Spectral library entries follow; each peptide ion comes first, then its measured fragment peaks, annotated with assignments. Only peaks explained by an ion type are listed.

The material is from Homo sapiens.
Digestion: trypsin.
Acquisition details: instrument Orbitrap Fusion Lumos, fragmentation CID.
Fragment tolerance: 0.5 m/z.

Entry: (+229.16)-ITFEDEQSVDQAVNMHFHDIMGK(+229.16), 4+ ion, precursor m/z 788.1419
433.36/40 y2
444.37/11 b2
538.88/10 y7^2
564.41/69 y3
565.38/14 y3+i
607.39/19 y8^2
625.01/17 y14^3
672.97/16 y9^2
677.47/28 y4
687.05/27 y16^3
720.51/40 b4
721.49/17 b4+i
752.66/11 b11-18^2
779.73/100 y11^2
796.91/14 b12^2
814.95/45 y12^2
825.52/92 b19^3
835.48/43 b5
836.53/27 b5+i
863.09/99 b20^3
879.28/35 y13^2
936.49/86 y14^2
964.55/38 b6
965.53/20 b6+i
1029.91/74 y16^2
1092.64/35 b7
1161.62/28 b8-18
1179.66/22 b8 or b18^2
Confidence: 99%

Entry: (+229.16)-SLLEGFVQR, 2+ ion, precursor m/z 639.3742
286.19/38 y2-17
317.20/24 b1
430.34/23 b2
543.40/28 b3
606.36/88 y5
672.50/75 b4
735.46/23 y6
830.49/43 y7-18
848.49/26 y7
876.56/32 b6
975.60/100 b7
976.63/65 b7+i
Confidence: 99%

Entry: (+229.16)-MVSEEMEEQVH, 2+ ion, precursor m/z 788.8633
255.12/5 y2
361.23/4 b1
366.23/3 y3-17
383.28/2 y3
460.32/7 b2
494.31/4 y4-18
512.30/3 y4
547.36/3 b3
641.36/3 y5
676.38/10 b4
772.38/6 y6
780.12/21 precursor-18^2
805.49/33 b5
901.45/3 y7
918.52/1 b6-18
936.53/31 b6
1047.51/1 b7-18
1065.58/37 b7
1117.46/5 y9
1194.62/29 b8
1216.62/6 y10
1294.67/3 a9
1322.68/50 b9
1323.79/3 b9+i
1393.76/3 a10
1403.76/3 b10-18
1421.74/100 b10
1422.73/6 b10+i
Confidence: 99%